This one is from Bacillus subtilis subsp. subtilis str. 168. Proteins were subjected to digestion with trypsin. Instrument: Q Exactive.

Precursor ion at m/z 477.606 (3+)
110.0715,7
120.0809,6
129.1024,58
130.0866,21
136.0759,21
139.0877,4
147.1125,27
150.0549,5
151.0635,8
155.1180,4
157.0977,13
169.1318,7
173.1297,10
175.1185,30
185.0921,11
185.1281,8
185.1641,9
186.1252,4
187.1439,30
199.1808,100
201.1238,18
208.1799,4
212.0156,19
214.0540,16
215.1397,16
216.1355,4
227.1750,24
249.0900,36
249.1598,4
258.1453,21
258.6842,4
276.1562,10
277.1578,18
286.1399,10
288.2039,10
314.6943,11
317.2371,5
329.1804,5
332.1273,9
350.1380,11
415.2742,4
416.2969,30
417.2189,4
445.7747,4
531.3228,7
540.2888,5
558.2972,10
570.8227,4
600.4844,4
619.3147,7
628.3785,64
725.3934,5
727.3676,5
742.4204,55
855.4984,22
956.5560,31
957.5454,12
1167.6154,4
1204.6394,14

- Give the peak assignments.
  199.1808: a2; 628.3785: y5; 742.4204: y6; 249.0900: int. TM(+15.99); 956.5560: y8; 175.1185: y1; 187.1439: int. LT-CO; 416.2969: y3; 227.1750: b2; 855.4984: y7; 215.1397: int. LT; 1204.6394: y10; 350.1380: int. TM(+15.99)T; 314.6943: y5^2; 288.2039: y2; 558.2972: b5-H2O; 332.1273: int. TM(+15.99)T-H2O; 531.3228: y4; 725.3934: y6-NH3; 329.1804: int. TIN

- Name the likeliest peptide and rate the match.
  ILTM(+15.99)TINPDKIR [99%]

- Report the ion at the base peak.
  m/z 199.1808, ion a2, the first 2 residues (IL), charge 1+, minus CO.